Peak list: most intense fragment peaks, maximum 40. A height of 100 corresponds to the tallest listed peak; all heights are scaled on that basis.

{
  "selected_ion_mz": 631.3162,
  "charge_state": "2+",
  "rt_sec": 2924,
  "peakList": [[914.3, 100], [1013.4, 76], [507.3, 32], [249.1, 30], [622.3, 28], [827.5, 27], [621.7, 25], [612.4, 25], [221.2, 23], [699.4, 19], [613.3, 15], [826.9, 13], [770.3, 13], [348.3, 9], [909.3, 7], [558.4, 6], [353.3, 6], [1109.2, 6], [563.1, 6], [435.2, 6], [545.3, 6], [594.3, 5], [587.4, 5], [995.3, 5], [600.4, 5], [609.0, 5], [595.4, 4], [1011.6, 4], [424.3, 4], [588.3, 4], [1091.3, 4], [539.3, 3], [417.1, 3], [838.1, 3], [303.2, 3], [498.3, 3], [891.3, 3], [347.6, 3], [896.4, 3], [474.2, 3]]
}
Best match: TFVSGAC[Carbamidomethyl]DASIK[Label:13C(6)]
Est. probability: 0.99
Chemical formula: C47[13C]6H86N14O19S
Theoretical neutral mass: 1260.6116 Da
Precursor error: +5.0 ppm
Backbone bonds with an ion: 8 of 11
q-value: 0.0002
Source protein: Guanine nucleotide-binding protein G(I)/G(S)/G(T) subunit beta-2 (Gnb2, P62880)
Position in protein: 198-209
Peak annotations:
221.2 a2+
249.1 b2+
348.3 b3+
353.3 y3+
417.1 b4-H2O+
424.3 y4+
435.2 b4+
474.2 b5-H2O+
507.3 y10++
539.3 y5+
545.3 b6-H2O+
563.1 b6+
622.3 p-H2O++
699.4 y6+
770.3 y7+
827.5 y8+
891.3 b9-H2O+
896.4 y9-H2O+
909.3 b9+
914.3 y9+
995.3 y10-H2O+
1013.4 y10+
1091.3 b11-H2O+

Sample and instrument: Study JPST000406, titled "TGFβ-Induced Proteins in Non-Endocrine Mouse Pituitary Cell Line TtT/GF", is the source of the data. The material is from Mus musculus. Conditions of this sample: strain: TtT/GF; material: cultured cells; silac mix: vehicle (light) and SB431542 TGFβ receptor I inhibitor (heavy); fraction: fraction 7. enzyme=trypsin. Instrument used: LTQ Orbitrap. MS2 resolution: low (0.5 m/z tolerance).